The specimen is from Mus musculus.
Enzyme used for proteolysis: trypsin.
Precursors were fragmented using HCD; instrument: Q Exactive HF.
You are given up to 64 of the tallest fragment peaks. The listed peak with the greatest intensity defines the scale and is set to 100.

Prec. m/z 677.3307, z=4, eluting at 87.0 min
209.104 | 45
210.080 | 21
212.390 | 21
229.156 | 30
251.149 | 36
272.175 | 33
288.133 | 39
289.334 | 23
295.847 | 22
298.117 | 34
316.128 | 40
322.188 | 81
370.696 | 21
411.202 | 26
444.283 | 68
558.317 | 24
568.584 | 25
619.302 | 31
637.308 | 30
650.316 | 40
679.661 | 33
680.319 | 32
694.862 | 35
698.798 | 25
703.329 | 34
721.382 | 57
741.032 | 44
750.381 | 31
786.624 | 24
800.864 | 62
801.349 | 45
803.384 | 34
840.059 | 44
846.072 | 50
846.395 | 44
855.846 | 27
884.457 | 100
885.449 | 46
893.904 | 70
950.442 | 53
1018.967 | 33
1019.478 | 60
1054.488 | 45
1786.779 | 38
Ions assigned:
| m/z | ion |
|---|---|
| 444.283 | y4 |
| 558.317 | y5 +N |
| 721.382 | y6 +Y |
| 884.457 | y7 +Y |
| 800.864 | y12^2+ |
| 1786.779 | y13 +W |
| 893.904 | y13^2+ |
| 950.442 | y14^2+ +I |
| 1018.967 | y15^2+ +H |
| 679.661 | y15^3+ |
| 1054.488 | y16^2+ +A |
| 703.329 | y16^3+ |
| 741.032 | y17^3+ +L |
| 846.072 | y19^3+ +EW |
| 694.862 | b11-H2O^2+ |
| 209.104 | int AH |
| 251.149 | int HI |
| 288.133 | int EW-CO |
| 298.117 | int EW-H2O |
| 316.128 | int EW |
| 322.188 | int LAH |
Potential peptides:
1) GLEWLAHIWWNDDK(+58.01)YYNPSLK - 70%